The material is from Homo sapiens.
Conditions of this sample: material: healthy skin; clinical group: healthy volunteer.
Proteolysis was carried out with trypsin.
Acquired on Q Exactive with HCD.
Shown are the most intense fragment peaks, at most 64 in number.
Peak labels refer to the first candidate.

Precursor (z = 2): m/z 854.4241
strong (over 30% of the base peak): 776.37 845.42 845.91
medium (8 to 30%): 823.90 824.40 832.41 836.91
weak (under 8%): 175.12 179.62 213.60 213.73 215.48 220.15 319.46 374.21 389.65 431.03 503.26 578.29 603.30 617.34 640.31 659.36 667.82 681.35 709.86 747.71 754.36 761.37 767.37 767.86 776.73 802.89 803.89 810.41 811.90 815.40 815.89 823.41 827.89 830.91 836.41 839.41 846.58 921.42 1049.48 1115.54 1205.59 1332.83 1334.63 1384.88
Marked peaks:
y1	175.12
y3	374.21
y5	640.31
y8	921.42
y9	1049.48
y11++	681.35
y12++	709.86
y14++	803.89
b5	503.26
b6	659.36
b11	1205.59
b11++	603.30
b12	1334.63
b12++	667.82
b14++	767.37
prec-H2O++	845.42
prec-NH3++	845.91
Rank 1: TSTGRRQGSHHEQAR
How sure: 0.99
Modifications: none
Mass error: +1.6 ppm
Bonds covered: 10 of 14
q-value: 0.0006
From protein: Filaggrin (FLG, P20930)
Species: Homo sapiens
Residues whose order the peaks leave open: S2-T3, G8-H10, Q13-A14